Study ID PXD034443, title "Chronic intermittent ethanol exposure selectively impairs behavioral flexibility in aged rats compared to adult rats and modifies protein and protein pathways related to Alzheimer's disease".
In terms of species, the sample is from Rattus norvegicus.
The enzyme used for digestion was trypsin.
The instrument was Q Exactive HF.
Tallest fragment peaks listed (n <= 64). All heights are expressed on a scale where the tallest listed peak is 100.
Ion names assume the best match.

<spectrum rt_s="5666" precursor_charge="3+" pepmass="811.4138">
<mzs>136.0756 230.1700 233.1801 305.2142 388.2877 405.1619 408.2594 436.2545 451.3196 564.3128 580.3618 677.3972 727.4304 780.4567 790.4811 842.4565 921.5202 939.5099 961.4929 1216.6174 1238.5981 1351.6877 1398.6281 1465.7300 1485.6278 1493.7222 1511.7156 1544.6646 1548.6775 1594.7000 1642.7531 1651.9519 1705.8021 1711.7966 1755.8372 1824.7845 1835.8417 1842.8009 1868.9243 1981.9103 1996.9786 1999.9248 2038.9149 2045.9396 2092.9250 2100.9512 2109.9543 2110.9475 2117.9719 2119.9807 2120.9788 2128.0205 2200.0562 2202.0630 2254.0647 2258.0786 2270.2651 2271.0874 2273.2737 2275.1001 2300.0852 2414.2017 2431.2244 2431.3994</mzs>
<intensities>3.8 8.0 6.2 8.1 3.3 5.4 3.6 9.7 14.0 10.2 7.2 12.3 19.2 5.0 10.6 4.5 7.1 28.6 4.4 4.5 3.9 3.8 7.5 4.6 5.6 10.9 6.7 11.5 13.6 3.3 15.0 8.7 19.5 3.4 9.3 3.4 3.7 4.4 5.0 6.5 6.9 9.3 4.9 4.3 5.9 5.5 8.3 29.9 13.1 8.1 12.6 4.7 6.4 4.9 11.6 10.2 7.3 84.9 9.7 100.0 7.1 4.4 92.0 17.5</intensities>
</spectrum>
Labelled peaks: -
Top hit: no reliable match